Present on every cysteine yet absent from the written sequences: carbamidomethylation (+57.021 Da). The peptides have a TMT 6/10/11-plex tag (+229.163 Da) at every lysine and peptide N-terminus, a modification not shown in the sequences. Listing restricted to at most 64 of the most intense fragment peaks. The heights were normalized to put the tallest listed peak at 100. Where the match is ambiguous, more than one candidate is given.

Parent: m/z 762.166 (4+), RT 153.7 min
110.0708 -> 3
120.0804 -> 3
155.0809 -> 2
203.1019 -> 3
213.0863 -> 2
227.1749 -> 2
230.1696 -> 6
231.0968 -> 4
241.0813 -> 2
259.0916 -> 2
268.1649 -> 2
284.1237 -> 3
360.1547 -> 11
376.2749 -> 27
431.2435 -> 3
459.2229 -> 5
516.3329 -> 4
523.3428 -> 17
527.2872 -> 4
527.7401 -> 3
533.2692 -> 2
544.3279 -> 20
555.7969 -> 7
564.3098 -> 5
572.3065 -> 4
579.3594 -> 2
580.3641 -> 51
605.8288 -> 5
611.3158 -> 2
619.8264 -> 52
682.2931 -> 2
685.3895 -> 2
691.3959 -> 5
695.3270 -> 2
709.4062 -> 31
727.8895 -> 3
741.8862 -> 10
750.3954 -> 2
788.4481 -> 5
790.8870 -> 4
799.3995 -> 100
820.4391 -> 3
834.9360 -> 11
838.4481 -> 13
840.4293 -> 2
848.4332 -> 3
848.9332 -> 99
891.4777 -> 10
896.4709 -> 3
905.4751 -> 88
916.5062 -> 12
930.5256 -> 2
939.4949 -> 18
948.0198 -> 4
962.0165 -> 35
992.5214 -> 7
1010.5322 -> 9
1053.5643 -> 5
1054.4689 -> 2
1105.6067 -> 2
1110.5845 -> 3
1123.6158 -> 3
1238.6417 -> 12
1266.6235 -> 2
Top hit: GSGIPFQHGQPFDVLLIATEEGFK [99%]
Theoretical neutral mass: 3044.6377 Da
Share of listed intensity explained: 93%
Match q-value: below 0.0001
Protein: Galectin (A0ABI8AAP9)
Organism: Felis catus
Stretches of unproven order: G1-S2, P5-F6, P11-F12
Fragment annotation: b13²⁺ 799.3995, b14²⁺ 848.9332, b15²⁺ 905.4751, b10²⁺ 619.8264, y3 580.3641, b16²⁺ 962.0165, y4 709.4062, y1 376.2749, b4 544.3279, y6 939.4949, y2 523.3428, y5 838.4481, b10 1238.6417, b7 916.5062, int. PFD 360.1547, y22³⁺ 891.4777, b12²⁺ 741.8862, y7 1010.5322, b9²⁺ 555.7969, y7-H2O 992.5214, intact tag 230.1696, b8 1053.5643, y4-H2O 691.3959, int. PFDV 459.2229, b6 788.4481, int. TE 231.0968, a4 516.3329, b8²⁺ 527.2872, b13-NH3²⁺ 790.8870, int. PFDVL 572.3065, y5-H2O 820.4391, int. TE-CO 203.1019, y8 1123.6158, b9 1110.5845, b15-H2O²⁺ 896.4709, b3 431.2435, immonium H 110.0708, immonium F 120.0804, int. EE-H2O 241.0813, int. EE 259.0916, y8-H2O 1105.6067, int. GIP 268.1649, int. LL 227.1749, int. TE-H2O 213.0863, int. PFDVLL 685.3895, b10-NH3²⁺ 611.3158, int. PFQHGQ 695.3270

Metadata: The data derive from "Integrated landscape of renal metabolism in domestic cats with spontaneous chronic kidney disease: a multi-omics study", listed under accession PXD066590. The sample was obtained from Felis catus. Sample conditions: material: kidney cortex. The proteins had been digested by trypsin. Acquired on Orbitrap Fusion Lumos.